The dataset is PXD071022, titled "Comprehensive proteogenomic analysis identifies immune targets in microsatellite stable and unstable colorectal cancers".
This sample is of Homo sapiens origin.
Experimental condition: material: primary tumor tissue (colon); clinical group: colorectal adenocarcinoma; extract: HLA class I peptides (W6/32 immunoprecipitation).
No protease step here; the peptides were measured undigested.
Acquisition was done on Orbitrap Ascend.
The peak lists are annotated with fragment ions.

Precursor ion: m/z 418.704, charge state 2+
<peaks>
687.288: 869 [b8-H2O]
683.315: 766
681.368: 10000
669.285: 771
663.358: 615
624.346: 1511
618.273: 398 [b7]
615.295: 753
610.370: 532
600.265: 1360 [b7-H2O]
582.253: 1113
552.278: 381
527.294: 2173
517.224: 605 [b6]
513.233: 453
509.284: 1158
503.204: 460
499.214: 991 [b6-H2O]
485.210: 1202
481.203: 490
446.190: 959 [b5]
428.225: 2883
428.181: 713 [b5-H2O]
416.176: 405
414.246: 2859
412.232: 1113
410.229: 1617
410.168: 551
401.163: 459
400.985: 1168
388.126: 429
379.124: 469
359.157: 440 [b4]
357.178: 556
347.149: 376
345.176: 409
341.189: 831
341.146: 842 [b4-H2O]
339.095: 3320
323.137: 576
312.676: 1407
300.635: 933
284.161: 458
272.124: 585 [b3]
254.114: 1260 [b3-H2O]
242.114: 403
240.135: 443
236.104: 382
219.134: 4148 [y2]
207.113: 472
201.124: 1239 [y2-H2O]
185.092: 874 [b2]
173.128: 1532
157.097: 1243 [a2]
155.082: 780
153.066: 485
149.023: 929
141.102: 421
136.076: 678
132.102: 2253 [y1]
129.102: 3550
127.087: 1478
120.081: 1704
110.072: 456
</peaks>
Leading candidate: SPSSSATSL
Certainty: 0.99
Modified residues: none | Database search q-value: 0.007 | Observed mass: 835.393 Da | Order taken from the database: S1-P2